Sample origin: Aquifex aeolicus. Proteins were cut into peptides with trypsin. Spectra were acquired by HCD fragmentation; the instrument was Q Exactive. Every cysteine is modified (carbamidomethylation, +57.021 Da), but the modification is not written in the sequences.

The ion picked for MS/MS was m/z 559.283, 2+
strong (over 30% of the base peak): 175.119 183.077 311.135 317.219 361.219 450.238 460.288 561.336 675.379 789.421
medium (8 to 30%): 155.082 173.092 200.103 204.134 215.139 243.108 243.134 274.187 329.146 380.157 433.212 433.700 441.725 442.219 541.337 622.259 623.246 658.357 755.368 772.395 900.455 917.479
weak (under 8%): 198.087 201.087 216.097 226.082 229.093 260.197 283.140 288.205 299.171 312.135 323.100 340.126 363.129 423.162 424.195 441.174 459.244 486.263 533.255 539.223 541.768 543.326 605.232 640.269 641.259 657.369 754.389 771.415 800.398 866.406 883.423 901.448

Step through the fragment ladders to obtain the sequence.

The neutral mass is 1116.551 Da for the 2+ precursor at m/z 559.283.

y ladder as read from the C-terminus, with water plus a proton (19.018) as the base:
y1 175.119: +156.101 = R
y2 274.187: +99.068 = V
y3 361.219: +87.032 = S
y4 460.288: +99.069 = V
y5 561.336: +101.048 = T
y6 675.379: +114.043 = N
y7 789.421: +114.042 = N
y8 917.479: +128.058 = Q
Subtracting the last y ion from MH+: 200.08 = possibly A + E

Start at 1.007 (a proton) and follow the b series from the N-terminus:
b2 201.087: +200.080 = possibly A + E
b3 329.146: +128.059 = Q

Combined: [200.080 Da]QNNTVSVR. These steps give only the mass of each gap.

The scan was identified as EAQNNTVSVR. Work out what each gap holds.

Gap 200.080 -> EA (200.080)
Total: 1116.552 Da calculated, 1116.551 Da from the precursor.

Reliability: 99%
Fragment annotation:
| m/z | ion |
|---|---|
| 173.092 | a2 |
| 175.119 | y1 |
| 183.077 | b2-H2O |
| 198.087 | NT-H2O internal |
| 200.103 | AQ internal |
| 201.087 | b2 |
| 216.097 | NT internal |
| 229.093 | NN internal |
| 243.108 | QN internal |
| 274.187 | y2 |
| 311.135 | b3-H2O |
| 329.146 | b3 |
| 361.219 | y3 |
| 450.238 | y8-H2O++ |
| 459.244 | y8++ |
| 460.288 | y4 |
| 539.223 | b5-H2O |
| 543.326 | y5-H2O |
| 561.336 | y5 |
| 640.269 | b6-H2O |
| 641.259 | b6-NH3 |
| 657.369 | y6-H2O |
| 658.357 | y6-NH3 |
| 675.379 | y6 |
| 771.415 | y7-H2O |
| 772.395 | y7-NH3 |
| 789.421 | y7 |
| 900.455 | y8-NH3 |
| 917.479 | y8 |